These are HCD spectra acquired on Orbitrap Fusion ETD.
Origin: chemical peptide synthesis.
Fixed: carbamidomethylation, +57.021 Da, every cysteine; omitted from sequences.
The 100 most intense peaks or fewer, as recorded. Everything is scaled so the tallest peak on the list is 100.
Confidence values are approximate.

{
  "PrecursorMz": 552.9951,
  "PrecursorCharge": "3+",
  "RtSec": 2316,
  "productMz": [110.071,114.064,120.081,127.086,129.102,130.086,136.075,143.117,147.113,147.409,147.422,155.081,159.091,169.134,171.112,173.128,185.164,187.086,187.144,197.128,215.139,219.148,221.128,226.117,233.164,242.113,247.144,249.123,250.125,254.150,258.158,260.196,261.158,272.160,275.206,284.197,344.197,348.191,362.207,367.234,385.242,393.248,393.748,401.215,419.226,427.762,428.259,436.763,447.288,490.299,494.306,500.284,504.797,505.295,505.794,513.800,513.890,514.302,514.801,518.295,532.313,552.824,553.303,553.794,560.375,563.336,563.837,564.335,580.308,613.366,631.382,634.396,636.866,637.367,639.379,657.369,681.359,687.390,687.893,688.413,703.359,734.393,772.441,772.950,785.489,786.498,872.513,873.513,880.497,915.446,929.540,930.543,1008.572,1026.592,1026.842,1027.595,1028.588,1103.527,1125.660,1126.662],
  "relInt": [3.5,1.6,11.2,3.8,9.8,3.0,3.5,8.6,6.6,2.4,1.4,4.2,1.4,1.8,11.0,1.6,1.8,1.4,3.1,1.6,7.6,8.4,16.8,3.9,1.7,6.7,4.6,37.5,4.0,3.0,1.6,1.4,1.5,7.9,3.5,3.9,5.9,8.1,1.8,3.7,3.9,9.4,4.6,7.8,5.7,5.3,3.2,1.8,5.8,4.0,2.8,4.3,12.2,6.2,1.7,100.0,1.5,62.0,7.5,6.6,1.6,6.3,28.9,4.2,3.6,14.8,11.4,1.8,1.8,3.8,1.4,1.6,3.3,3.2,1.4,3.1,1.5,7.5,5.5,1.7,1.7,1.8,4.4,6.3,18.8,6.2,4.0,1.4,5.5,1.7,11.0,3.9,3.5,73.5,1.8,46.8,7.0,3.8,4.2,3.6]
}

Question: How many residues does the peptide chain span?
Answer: The peptide has 16 residues.

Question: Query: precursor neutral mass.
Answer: 1655.963 Da, i.e. (m/z − 1.00728) × 3.

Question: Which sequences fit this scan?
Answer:
* LGITFVPGSPQLTAKK (prob. 0.99)

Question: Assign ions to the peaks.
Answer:
120.081	imm F
127.086	internal PG-CO
129.102	y1-H2O
130.086	y1-NH3
143.117	a2
147.113	y1
155.081	internal PG
169.134	internal VP-CO
171.112	b2
187.144	internal IT-CO
197.128	internal VP
215.139	internal IT
219.148	internal FV-CO
221.128	internal TF-CO
226.117	internal PQ
242.113	internal PGS
247.144	internal FV
249.123	internal TF
250.125	internal TF iso1
254.150	internal VPG
272.160	internal GIT
275.206	y2
284.197	b3
344.197	internal FVP
348.191	internal TFV
362.207	internal ITF
367.234	b4-H2O
385.242	b4
393.248	y7^2
393.748	y7^2 iso1
401.215	internal FVPG
419.226	internal GITF
427.762	y8-H2O^2
428.259	y8-H2O^2 iso1
436.763	y8^2
447.288	y4
504.797	y10-H2O^2
505.295	y10-H2O^2 iso1
505.794	y10-H2O^2 iso2
513.800	y10^2
514.302	y10^2 iso1
514.801	y10^2 iso2
532.313	b5
560.375	y5
563.336	y11^2
563.837	y11^2 iso1
564.335	y11^2 iso2
580.308	internal PGSPQL
613.366	b6-H2O
631.382	b6
636.866	y12^2
637.367	y12^2 iso1
639.379	internal PQLTAK
687.390	y13^2
687.893	y13^2 iso1
772.441	y15^2
772.950	y15^2 iso1
785.489	y7
786.498	y7 iso1
929.540	y9
930.543	y9 iso1
1008.572	y10-H2O
1026.592	y10
1027.595	y10 iso1
1028.588	y10 iso2
1125.660	y11
1126.662	y11 iso1

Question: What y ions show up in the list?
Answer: y1, y2, y4, y5, y7, y8, y9, y10, y11, y12, y13 and y15.

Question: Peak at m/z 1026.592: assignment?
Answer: The annotation at m/z 1026.592 is y10, which stands for the last 10 residues (PGSPQLTAKK), charge 1+.